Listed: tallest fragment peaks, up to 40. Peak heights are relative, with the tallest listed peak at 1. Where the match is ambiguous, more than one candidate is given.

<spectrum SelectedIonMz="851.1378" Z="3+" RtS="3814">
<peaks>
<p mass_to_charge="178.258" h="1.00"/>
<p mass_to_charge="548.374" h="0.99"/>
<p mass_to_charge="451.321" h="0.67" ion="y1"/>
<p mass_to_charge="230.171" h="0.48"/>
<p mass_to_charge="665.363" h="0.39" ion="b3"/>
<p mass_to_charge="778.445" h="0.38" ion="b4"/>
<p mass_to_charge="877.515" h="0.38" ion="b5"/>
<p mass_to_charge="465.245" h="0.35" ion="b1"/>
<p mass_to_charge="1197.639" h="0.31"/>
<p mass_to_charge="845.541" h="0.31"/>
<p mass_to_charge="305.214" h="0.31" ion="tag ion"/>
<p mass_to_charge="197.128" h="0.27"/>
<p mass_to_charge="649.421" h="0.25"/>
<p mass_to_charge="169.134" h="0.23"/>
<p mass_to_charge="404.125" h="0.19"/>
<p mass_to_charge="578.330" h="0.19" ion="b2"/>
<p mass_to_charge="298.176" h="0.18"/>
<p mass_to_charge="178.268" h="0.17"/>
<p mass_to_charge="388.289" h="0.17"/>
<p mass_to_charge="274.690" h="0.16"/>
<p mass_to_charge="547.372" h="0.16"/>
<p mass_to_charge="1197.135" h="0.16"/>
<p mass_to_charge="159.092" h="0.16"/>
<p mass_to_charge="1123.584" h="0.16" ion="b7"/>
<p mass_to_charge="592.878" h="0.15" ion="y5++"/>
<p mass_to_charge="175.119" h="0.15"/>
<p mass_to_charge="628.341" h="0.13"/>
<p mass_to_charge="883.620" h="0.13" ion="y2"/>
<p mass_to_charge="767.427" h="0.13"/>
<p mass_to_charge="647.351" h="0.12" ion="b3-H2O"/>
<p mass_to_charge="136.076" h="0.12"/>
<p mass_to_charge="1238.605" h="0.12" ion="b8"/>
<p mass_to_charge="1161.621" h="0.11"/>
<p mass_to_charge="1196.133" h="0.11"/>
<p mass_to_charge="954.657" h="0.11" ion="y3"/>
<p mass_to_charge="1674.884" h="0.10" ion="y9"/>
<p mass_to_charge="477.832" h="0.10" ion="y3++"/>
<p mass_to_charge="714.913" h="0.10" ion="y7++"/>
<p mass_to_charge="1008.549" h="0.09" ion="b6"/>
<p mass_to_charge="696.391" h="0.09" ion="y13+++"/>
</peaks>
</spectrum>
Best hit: [TMTpro]-C[Carbamidomethyl]LSLVMDDETEAK[TMTpro]K[TMTpro] (99%)
Formula: C91[13C]21H190N20[15N]6O35S2 | Theoretical neutral mass: 2550.3855 Da | Error: +2.4 ppm | Cleavages seen: 12 of 13 | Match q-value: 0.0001 | Organism: Mus musculus | Measured neutral mass: 2550.392 Da | Order not shown by the fragments: T10-E11

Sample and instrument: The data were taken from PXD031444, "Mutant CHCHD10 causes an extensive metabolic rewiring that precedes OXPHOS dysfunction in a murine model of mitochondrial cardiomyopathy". Taxon: Mus musculus. The sample: material: heart. Protease for the digest: trypsin. The instrument was Orbitrap Fusion Lumos, and the fragmentation method was HCD.